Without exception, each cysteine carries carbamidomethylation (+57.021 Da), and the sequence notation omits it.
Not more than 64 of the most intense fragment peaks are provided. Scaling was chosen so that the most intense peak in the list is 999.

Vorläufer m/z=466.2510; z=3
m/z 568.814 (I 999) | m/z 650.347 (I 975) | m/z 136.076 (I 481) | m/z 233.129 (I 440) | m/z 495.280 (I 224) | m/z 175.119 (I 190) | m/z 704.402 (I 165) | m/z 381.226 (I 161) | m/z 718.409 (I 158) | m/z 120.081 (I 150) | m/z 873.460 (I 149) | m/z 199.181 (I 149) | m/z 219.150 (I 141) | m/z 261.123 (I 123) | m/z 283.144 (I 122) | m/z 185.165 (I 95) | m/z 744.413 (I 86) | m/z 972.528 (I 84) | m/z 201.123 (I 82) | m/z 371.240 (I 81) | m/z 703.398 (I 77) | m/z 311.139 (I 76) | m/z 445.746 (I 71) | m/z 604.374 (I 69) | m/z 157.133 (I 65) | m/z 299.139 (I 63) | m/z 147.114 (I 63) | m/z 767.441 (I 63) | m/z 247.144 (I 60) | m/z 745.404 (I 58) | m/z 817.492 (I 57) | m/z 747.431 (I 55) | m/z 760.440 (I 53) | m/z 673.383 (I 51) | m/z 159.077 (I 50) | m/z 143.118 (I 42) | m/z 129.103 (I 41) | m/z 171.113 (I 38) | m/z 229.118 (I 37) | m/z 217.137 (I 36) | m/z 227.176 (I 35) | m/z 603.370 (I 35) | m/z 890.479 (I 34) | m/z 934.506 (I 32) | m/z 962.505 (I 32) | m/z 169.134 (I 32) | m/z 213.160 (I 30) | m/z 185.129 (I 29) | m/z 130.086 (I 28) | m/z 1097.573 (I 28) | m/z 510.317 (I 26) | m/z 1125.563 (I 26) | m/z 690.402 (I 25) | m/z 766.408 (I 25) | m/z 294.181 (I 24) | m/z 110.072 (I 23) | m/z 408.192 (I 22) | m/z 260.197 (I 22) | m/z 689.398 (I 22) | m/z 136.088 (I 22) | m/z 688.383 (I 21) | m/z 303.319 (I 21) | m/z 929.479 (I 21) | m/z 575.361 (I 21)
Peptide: PYFVEAYRPVR
ID confidence: 99%
Other possibilities: none
Modified residues: none; Elemental formula: C67H97N17O16; Calculated monoisotopic mass: 1395.7299 Da; Intensity explained: 72%; Backbone bonds with an ion: 8 of 10; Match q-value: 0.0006; Neutral mass: 1395.731 Da; Order not fixed by the main ion series: Y7-R8, P9-V10
Identified fragments:
568.814 y9++
650.347 y10++
136.076 imm. Y
233.129 a2
495.280 y8++
175.119 y1
381.226 y6++
120.081 imm. F
873.460 y7-NH3
219.150 FV-CO internal
261.123 b2
283.144 YF-CO internal
744.413 y6-NH3
972.528 y8-NH3
201.123 VE-CO internal
371.240 y3
311.139 YF internal
445.746 y7++
247.144 FV internal
673.383 y5-NH3
229.118 VE internal
890.479 y7
510.317 y4-NH3
690.402 y5
408.192 b3

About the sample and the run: Enzymatic digestion was performed using trypsin. Fragmentation type: HCD.